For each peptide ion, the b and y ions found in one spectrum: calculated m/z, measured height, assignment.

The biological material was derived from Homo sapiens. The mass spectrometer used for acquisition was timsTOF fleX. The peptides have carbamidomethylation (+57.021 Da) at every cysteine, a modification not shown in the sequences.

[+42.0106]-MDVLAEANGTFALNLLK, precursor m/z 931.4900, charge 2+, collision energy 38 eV
BEGIN PEAKS
373.281(47) <y3>
388.154(52) <b3>
487.324(100) <y4>
501.238(75) <b4>
572.275(84) <b5>
600.408(8) <y5>
671.445(87) <y6>
701.317(75) <b6>
772.355(60) <b7>
818.513(83) <y7>
886.398(31) <b8>
919.561(18) <y8>
943.419(46) <b9>
976.583(48) <y9>
1044.467(37) <b10>
1090.625(63) <y10>
1161.663(45) <y11>
1262.572(45) <b12>
1290.705(33) <y12>
1361.742(19) <y13>
1474.826(42) <y14>
END PEAKS

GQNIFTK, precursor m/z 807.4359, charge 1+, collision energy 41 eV
BEGIN PEAKS
395.229(100) <y3>
413.214(47) <b4>
508.313(32) <y4>
560.283(28) <b5>
622.356(54) <y5>
661.330(9) <b6>
END PEAKS

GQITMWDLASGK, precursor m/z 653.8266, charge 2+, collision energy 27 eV
BEGIN PEAKS
362.203(100) <y4>
400.219(71) <b4>
475.287(48) <y5>
590.314(22) <y6>
717.339(58) <b6>
776.394(30) <y7>
907.434(57) <y8>
1008.482(21) <y9>
1016.487(34) <b9>
1121.566(10) <y10>
END PEAKS

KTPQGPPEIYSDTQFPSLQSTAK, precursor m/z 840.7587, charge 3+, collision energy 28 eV
BEGIN PEAKS
406.230(23) <y4>
416.232(22) <y8²⁺>
455.261(13) <b4>
489.766(22) <y9²⁺>
512.283(16) <b5>
534.288(22) <y5>
553.796(26) <y10²⁺>
556.293(24) <b10²⁺>
599.809(21) <b11²⁺>
604.320(16) <y11²⁺>
609.336(18) <b6>
647.372(5) <y6>
657.322(19) <b12²⁺>
705.349(25) <y13²⁺>
707.846(19) <b13²⁺>
734.404(19) <y7>
771.875(37) <b14²⁺>
786.881(15) <y14²⁺>
831.457(100) <y8>
835.431(30) <b8>
843.423(15) <y15²⁺>
845.410(68) <b15²⁺>
893.936(24) <b16²⁺>
937.452(14) <b17²⁺>
948.515(6) <b9>
956.470(27) <y17²⁺>
978.525(23) <y9>
993.994(11) <b18²⁺>
1033.507(25) <y19²⁺>
1058.023(18) <b19²⁺>
1106.584(13) <y10>
1111.578(7) <b10>
1187.582(7) <b22²⁺>
1198.610(12) <b11>
1207.632(12) <y11>
1322.659(5) <y12>
1409.691(5) <y13>
1414.685(10) <b13>
1542.743(8) <b14>
1689.812(10) <b15>
END PEAKS

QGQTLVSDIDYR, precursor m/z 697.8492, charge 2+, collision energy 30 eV
BEGIN PEAKS
314.146(35) <b3>
338.182(20) <y2>
453.209(42) <y3>
528.278(50) <b5>
566.293(75) <y4>
627.346(38) <b6>
681.320(24) <y5>
768.352(100) <y6>
867.421(93) <y7>
980.505(28) <y8>
1057.516(25) <b10>
1081.552(46) <y9>
1209.611(11) <y10>
1220.579(16) <b11>
1266.632(4) <y11>
END PEAKS

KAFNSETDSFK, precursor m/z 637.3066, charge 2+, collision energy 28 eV
BEGIN PEAKS
294.181(79) <y2>
726.330(34) <y6>
980.432(100) <b9>
1127.500(72) <b10>
1145.511(63) <y10>
END PEAKS

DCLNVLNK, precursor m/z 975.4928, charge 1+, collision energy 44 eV
BEGIN PEAKS
261.156(72) <y2>
374.240(56) <y3>
473.308(50) <y4>
503.192(100) <b4>
587.351(20) <y5>
602.260(63) <b5>
715.344(24) <b6>
829.387(32) <b7>
860.466(43) <y7>
END PEAKS